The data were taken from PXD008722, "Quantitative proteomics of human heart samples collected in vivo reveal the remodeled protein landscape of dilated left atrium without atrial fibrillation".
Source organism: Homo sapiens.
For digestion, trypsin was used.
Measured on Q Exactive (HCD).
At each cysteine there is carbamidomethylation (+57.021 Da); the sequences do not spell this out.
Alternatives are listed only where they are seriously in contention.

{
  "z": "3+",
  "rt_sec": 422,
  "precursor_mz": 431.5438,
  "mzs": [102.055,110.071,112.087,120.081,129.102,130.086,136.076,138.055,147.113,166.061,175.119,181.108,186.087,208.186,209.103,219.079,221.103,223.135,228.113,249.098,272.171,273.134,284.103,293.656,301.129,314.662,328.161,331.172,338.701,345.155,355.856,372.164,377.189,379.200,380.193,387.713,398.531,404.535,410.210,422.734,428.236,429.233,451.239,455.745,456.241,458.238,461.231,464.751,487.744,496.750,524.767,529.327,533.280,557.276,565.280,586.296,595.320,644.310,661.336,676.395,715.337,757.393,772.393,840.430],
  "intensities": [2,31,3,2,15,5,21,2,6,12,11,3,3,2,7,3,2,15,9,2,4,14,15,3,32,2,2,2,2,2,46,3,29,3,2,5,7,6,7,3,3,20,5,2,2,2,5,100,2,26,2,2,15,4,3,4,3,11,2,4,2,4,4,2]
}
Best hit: YHAM[+15.9949]ISENRR - very strong, 99%
Modified residues: oxidation on M4; Chemical formula: C53H85N19O17S; Theoretical neutral mass: 1291.6092 Da; Backbone bonds with an ion: 7 of 9; Taxon: Homo sapiens; Residues whose order the peaks leave open: S6-E7, N8-R9
Marked peaks: y8-CH4SO++ 464.751 | b2 301.129 | Imm-H 110.071 | y9+++ 377.189 | y8++ 496.750 | Imm-Y 136.076 | y7-CH4SO++ 429.233 | y9-CH4SO++ 533.280 | y3++ 223.135 | a2 273.134 | y1 175.119 | y5-NH3 644.310 | prec-CH4SO+++ 410.210 | y7++ 461.231 | y6++ 387.713 | y6-NH3 757.393 | y4-NH3 557.276 | y9++ 565.280 | y3-NH3 428.236 | Imm-R-NH3 112.087 | y6-NH3++ 379.200 | b3 372.164 | y8-H2O++ 487.744 | y5 661.336 | Imm-E 102.055 | y5++ 331.172